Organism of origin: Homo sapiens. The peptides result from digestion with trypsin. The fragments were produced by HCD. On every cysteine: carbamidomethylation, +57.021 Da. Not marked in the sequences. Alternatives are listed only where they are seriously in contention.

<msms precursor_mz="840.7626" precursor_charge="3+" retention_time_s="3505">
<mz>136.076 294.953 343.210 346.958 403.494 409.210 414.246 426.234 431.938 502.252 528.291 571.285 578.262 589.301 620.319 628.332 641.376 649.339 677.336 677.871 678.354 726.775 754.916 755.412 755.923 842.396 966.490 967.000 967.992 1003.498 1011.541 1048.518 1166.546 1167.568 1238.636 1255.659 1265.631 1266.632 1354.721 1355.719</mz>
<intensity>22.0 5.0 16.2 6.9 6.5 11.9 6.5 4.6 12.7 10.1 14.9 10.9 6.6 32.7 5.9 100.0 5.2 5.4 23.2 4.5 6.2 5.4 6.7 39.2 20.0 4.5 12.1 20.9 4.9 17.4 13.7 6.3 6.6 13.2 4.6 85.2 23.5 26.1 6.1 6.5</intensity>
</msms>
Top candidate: QSPLYPGM[+15.9949]LYVPFGANQLNAPAR, 90%
Formula: C115H174N30O32S
Theoretical neutral mass: 2519.2631 Da
Mass error: +1.1 ppm
Intensity explained: 71%
Bond coverage: 10 of 22
Neutral mass: 2519.266 Da
Stretches of unproven order: Q1-L4, P6-L9, P12-F13, G14-Q17, P21-R23
Ions assigned: 343.21 (y3 +PAR); 414.25 (y4 +A); 528.29 (y5 +N); 641.38 (y6 +L); 1011.54 (y10); 1255.66 (y12 +PF); 628.33 (y12(2+)); 1354.72 (y13 +V); 677.87 (y13(2+)); 966.49 (y18(2+)); 426.23 (b4); 589.30 (b5 +Y); 1003.50 (b9); 1166.55 (b10 +Y); 1265.63 (b11 +V); 1238.64 (y12-NH3); 409.21 (b4-NH3); 571.29 (b5-H2O); 677.34 (int(PGM[+15.9949]LYV)); 136.08 (imm Y); 1266.63 (b11 isotope); 1355.72 (y13 isotope)